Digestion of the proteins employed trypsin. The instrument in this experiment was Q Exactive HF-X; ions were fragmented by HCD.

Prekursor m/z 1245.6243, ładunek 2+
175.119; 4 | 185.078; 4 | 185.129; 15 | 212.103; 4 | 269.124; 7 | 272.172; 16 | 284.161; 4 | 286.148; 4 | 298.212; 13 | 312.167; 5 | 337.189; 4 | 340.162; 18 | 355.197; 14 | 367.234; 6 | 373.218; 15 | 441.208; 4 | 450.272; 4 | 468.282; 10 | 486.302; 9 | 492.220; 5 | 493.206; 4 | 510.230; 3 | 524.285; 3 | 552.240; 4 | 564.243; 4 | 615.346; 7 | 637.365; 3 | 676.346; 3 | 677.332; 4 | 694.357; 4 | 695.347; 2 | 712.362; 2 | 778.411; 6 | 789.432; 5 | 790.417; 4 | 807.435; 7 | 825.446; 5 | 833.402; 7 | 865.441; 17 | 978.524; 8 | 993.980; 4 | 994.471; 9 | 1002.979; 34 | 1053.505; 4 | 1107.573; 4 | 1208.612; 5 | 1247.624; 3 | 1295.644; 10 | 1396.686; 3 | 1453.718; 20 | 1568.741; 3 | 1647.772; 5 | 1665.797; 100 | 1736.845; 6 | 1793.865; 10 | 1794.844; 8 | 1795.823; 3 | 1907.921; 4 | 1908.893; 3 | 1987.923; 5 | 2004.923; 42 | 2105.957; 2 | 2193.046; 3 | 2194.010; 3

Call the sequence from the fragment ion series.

Given a precursor m/z of 1245.6243 and a charge of 2+, the neutral mass equals 2489.234 Da.

y fragments, read from the C-terminus, starting with one water and one proton (19.018):
y1 175.119: +156.101 = R
y2 272.172: +97.053 = P
y3 373.218: +101.046 = T
y4 486.302: +113.084 = L/I
y5 615.346: +129.044 = E
y6 778.411: +163.065 = Y
y7 865.441: +87.030 = S
y8 978.524: +113.083 = L/I
y9 1107.573: +129.049 = E
y10 1208.612: +101.039 = T
y11 1295.644: +87.032 = S
y12 1396.686: +101.042 = T
y13 1453.718: +57.032 = G
y14 1568.741: +115.023 = D
y15 1665.797: +97.056 = P
y16 1736.845: +71.048 = A
y17 1793.865: +57.020 = G
y18 1907.921: +114.056 = N
y ion 2193.046: +285.125 = perhaps E + R (order unknown)
What remains between the final y ion and the whole peptide (MH+)? 297.20 = a gap that this step does not resolve

For the b series, read from the N-terminus and start from a proton (1.007):
b2 185.129: +184.122 = perhaps A + L/I (order unknown)
b3 298.212: +113.083 = L/I
b ion 825.446: +527.234 = a gap that this step does not resolve
b ion 2004.923: +1179.477 = a gap that this step does not resolve

The steps fix (184.122 Da)L(285.125 Da)NGAPDGTSTELSYELTPR, where a mass stands for residues that they leave open. Read L as L or I.

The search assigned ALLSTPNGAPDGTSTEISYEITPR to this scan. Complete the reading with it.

AL weighs 184.121, for the gap of 184.122.
STP weighs 285.132, for the gap of 285.125.
The whole peptide comes to 2489.229 Da, against 2489.234 measured.

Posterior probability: 0.99
Fragment matches: y1 175.12; y2 272.17; y3 373.22; y4 486.30; y5 615.35; y6 778.41; y7 865.44; y8 978.52; y9 1107.57; y10 1208.61; y11 1295.64; y12 1396.69; y13 1453.72; y14 1568.74; y15 1665.80; y15 2+ 833.40; y16 1736.85; y17 1793.87; y18 1907.92; y19 2+ 1002.98; y20 2+ 1053.51; y21 2193.05; b2 185.13; b3 298.21; b9 825.45; b20 2004.92; y15-H2O 1647.77; y19-H2O 2+ 993.98; y19-NH3 2+ 994.47; b4-H2O 367.23; b5-H2O 468.28; b9-H2O 807.44; b20-NH3 1987.92; int(PN) 212.10; int(PNG) 269.12; int(PNGA) 340.16; int(PNGAPD) 552.24